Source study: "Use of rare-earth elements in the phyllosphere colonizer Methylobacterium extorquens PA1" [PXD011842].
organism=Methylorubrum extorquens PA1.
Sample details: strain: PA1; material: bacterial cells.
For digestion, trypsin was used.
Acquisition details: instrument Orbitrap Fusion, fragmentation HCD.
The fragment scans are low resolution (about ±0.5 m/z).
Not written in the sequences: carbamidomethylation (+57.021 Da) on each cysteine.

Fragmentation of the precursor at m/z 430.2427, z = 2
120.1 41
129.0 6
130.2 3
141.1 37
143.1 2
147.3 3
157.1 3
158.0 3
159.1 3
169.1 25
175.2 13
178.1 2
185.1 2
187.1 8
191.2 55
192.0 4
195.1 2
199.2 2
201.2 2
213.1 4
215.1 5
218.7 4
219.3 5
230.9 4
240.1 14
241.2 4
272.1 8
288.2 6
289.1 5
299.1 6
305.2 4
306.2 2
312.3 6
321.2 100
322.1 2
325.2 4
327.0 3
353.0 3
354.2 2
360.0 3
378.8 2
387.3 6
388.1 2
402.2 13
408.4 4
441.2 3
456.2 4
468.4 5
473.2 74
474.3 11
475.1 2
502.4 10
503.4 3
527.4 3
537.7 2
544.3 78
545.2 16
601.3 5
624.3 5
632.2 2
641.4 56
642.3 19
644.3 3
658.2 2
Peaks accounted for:
y1 175.2
y2 289.1
y3 402.2
y4 473.2
y5 544.3
y6 641.4
y6²⁺ 321.2
b4 387.3
y1-H2O 157.1
y2-NH3 272.1
y4-NH3 456.2
a2 191.2
a3 288.2
imm. F 120.1
y4 iso1 474.3
y5 iso1 545.2
y6 iso1 642.3
Peptide: AFPAAINR - 99%
Mods: none | Elemental formula: C39H62N12O10 | Bond coverage: 6 of 7 | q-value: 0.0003 | Species: Methylorubrum extorquens | Neutral mass: 858.471 Da